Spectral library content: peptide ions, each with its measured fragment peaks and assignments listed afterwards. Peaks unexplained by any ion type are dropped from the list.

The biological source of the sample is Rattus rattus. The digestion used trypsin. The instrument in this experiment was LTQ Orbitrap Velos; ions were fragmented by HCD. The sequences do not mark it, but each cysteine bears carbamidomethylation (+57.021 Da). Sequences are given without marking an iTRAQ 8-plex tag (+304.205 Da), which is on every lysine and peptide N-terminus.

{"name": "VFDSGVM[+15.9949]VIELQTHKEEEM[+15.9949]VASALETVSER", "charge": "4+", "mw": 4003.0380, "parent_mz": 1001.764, "mz": [110.071, 175.119, 305.209, 391.193, 404.277, 551.345, 591.309, 666.375, 720.355, 753.406, 810.427, 833.440, 881.503, 904.472, 909.495, 991.505, 1056.536, 1062.539, 1091.602, 1155.598, 1161.616], "height": [16, 27, 19, 17, 100, 20, 50, 41, 38, 14, 84, 30, 18, 27, 92, 60, 50, 63, 18, 21, 20], "assignment": ["imm(H)", "y1", "cleaved tag", "y3", "b1", "b2", "y5", "b3", "y6", "b4", "b5", "y7", "a6", "y8", "b6", "y9", "b7", "y10", "b8-CH4SO", "b8", "y11"]}
Posterior probability: 99%

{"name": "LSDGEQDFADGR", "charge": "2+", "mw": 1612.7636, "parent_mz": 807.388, "mz": [112.087, 158.092, 175.119, 187.071, 215.114, 232.140, 244.093, 305.210, 330.140, 334.139, 347.168, 390.299, 418.205, 418.293, 430.156, 565.272, 620.353, 680.299, 994.423], "height": [5, 16, 15, 5, 12, 100, 8, 6, 5, 4, 4, 5, 3, 16, 3, 30, 7, 4, 11], "assignment": ["imm(R-NH3)", "y1-NH3", "y1", "internal GE", "y2-NH3", "y2", "internal QD", "cleaved tag", "y3-NH3", "internal DFA", "y3", "a1", "y4", "b1", "internal DGEQ", "y5", "b3", "y6", "y9"]}
Posterior probability: 99%

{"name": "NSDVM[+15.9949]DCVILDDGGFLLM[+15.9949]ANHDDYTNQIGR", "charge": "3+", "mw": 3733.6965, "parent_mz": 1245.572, "mz": [110.071, 175.119, 232.140, 263.070, 345.104, 345.224, 419.253, 473.283, 506.286, 587.325, 609.780, 621.314, 688.373, 692.386, 720.379, 851.437, 867.415, 918.443, 966.464, 982.441, 1081.491, 1142.474, 1177.544, 1218.545, 1241.543], "height": [13, 20, 53, 11, 12, 23, 61, 18, 16, 29, 21, 100, 30, 23, 67, 78, 23, 27, 45, 23, 42, 16, 20, 21, 22], "assignment": ["imm(H)", "y1", "y2", "internal M[+15.9949]D", "internal DDGG", "y3", "b1", "y4", "b2", "y5", "y10²⁺", "b3", "y6", "a4", "b4", "y7", "b5", "b6-CH4SO", "y8", "b6", "y9", "b7", "b8-CH4SO", "y10", "b8"]}
Posterior probability: 99%

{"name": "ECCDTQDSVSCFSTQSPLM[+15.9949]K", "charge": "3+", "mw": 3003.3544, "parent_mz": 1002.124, "mz": [133.043, 305.209, 395.139, 434.252, 451.316, 534.350, 594.282, 598.351, 744.489, 754.308, 808.483, 831.522, 869.339, 895.519, 970.385, 1098.446, 1213.466, 1282.497], "height": [20, 17, 14, 100, 57, 38, 31, 21, 59, 13, 27, 23, 64, 15, 26, 17, 15, 12], "assignment": ["imm(C(cam))", "cleaved tag", "internal SCF", "b1", "y1", "y2-CH4SO", "b2", "y2", "y4-CH4SO", "b3", "y4", "y5-CH4SO", "b4", "y5", "b5", "b6", "b7", "b8-H2O"]}
Posterior probability: 99%